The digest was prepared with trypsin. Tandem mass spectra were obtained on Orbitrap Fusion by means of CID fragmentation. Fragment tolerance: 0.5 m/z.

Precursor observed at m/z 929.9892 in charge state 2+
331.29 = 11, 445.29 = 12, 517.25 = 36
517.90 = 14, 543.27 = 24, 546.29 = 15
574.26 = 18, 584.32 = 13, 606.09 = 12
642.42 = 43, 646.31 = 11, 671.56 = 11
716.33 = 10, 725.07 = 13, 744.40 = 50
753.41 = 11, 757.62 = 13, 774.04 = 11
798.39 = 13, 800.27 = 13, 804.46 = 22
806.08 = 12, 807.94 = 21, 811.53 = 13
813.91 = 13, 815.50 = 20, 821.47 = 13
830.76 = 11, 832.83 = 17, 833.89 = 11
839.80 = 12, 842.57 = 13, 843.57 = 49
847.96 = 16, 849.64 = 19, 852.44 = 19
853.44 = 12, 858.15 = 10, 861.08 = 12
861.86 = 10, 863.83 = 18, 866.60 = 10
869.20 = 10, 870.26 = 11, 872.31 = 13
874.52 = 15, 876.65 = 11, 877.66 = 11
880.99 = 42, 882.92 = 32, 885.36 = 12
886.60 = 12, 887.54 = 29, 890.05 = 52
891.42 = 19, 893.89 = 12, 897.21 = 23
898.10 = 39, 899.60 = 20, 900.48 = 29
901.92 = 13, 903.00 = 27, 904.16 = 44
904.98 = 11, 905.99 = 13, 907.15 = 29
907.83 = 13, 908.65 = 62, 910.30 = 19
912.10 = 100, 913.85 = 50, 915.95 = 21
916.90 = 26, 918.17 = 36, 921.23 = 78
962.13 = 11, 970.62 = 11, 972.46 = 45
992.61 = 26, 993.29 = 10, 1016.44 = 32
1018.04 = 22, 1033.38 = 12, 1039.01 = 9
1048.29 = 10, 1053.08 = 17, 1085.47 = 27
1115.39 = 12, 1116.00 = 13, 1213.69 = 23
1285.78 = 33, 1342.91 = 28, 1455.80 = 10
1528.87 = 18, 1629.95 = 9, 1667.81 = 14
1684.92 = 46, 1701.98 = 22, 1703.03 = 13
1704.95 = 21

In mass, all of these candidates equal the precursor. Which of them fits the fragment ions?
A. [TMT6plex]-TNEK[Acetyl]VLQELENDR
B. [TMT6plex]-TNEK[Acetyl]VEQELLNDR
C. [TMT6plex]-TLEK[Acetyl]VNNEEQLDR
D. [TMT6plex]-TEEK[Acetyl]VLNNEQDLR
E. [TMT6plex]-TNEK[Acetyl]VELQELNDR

Option E, [TMT6plex]-TNEK[Acetyl]VELQELNDR.

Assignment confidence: 99%
Assignments: parent-H2O++ 921.23, b(4) 744.40, b(5) 843.57, b(12) 1684.92, b(6) 972.46, y(4) 517.25, y(10) 1285.78, y(8) 1016.44, y(7) 887.54, b(9) 1342.91, b(7) 1085.47, b(8) 1213.69, a(5) 815.50, b(3) 574.26, y(12) 1528.87, a(3) 546.29, b(12)-NH3 1667.81, b(2) 445.29, b(1) 331.29, y(5) 646.31, b(10) 1455.80